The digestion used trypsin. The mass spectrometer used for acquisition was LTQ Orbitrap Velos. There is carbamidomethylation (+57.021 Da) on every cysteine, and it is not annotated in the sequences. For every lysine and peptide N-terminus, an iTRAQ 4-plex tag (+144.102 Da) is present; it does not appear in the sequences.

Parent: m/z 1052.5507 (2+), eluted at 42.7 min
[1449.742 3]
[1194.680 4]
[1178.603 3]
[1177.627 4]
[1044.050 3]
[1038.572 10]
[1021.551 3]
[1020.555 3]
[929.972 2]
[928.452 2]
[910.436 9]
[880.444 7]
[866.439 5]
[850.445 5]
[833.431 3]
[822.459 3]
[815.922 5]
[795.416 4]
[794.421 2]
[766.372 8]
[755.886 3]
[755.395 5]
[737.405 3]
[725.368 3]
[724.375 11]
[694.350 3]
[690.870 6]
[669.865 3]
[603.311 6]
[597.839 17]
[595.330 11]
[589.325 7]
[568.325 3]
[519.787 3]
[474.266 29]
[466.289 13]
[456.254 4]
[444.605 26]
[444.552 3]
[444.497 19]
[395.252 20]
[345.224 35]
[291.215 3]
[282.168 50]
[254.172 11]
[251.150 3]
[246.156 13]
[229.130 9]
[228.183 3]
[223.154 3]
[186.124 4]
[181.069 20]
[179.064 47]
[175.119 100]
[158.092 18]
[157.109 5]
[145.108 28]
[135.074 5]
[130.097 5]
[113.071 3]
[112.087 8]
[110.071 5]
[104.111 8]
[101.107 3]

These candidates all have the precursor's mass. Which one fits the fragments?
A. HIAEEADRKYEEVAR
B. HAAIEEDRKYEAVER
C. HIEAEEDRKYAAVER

Candidate A: HIAEEADRKYEEVAR. A count of matched b and y ions gives 23 for A, 13 for B and 9 for C.

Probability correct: 99%
Interpreted peaks: {"y1": 175.119, "y2": 246.156, "y3": 345.224, "y4": 474.266, "y5": 603.311, "y6": 766.372, "y7": 1038.572, "y7++": 519.787, "y8": 1194.680, "y8++": 597.839, "y10++": 690.870, "y11++": 755.395, "b1": 282.168, "b2": 395.252, "b3": 466.289, "b4": 595.330, "b5": 724.375, "b6": 795.416, "b7": 910.436, "b9++": 669.865, "b11++": 815.922, "b12++": 880.444, "b13++": 929.972, "y1-H2O": 157.109, "y1-NH3": 158.092, "y2-NH3": 229.130, "y4-H2O": 456.254, "y7-H2O": 1020.555, "y7-NH3": 1021.551, "y8-NH3++": 589.325, "a1": 254.172, "precursor-NH3++": 1044.050, "internal-KYEE": 694.350, "H immonium": 110.071, "R-NH3 immonium": 112.087, "whole tag": 145.108, "b5 isotope": 725.368, "y11++ isotope": 755.886}